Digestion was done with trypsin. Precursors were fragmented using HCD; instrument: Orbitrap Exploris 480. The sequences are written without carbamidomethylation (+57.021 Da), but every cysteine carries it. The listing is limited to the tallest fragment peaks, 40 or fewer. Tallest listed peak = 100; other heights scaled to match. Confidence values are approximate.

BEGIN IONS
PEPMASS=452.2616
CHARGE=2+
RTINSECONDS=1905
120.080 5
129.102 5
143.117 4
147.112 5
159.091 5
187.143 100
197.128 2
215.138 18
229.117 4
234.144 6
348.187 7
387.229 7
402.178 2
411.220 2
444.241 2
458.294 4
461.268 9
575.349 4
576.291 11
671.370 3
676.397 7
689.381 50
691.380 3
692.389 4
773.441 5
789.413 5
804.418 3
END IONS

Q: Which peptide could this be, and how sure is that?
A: TILDLNSK
Chance of being right: 0.99

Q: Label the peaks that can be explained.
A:
a2 187.14
y6 689.38
b2 215.14
y5 576.29
y4 461.27
y3 348.19
y2 234.14
y1 147.11
y1-H2O 129.10
int(LD) 229.12
y6-H2O 671.37
b2-H2O 197.13
y4-NH3 444.24

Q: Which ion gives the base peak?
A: The peak at m/z 187.143 is a2: the first 2 residues (TI), charge 1+, minus CO.

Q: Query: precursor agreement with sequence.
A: Calculation gives m/z 452.2609, hence an error of +1.5 ppm.